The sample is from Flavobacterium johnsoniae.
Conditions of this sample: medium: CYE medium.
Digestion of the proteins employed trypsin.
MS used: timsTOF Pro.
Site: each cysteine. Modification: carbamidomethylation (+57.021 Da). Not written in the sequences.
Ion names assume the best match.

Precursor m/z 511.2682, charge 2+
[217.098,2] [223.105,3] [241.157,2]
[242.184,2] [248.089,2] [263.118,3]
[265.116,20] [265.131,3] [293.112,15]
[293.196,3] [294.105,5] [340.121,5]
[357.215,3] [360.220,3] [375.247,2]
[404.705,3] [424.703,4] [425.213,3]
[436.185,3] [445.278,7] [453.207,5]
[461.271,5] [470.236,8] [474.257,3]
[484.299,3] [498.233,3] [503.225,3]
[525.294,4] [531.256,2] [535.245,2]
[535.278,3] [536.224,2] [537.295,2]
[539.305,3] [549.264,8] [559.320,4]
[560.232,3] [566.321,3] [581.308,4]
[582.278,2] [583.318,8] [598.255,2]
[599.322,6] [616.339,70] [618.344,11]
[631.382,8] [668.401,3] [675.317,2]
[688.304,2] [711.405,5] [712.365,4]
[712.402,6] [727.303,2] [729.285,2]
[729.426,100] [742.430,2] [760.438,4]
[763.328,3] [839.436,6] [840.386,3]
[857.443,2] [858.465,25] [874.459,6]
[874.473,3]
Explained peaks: 445.28 -> y4 | 559.32 -> y5 +N | 616.34 -> y6 +G | 729.43 -> y7 +I | 858.47 -> y8 +E | 293.11 -> b2 +YE | 242.18 -> y2-H2O | 357.22 -> y3-NH3 | 599.32 -> y6-NH3 | 712.40 -> y7-NH3 | 560.23 -> b5-NH3 | 265.12 -> a2
Proposed peptide: YEIGNANLK
How sure: 99%
Formula: C45H72N12O15 | Matched intensity: 58% | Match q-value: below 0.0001 | Protein: Iron complex outermembrane recepter protein (SAMN05444388_101631, A0A1M5H058) | Residues: 525-533 | Neutral mass: 1020.522 Da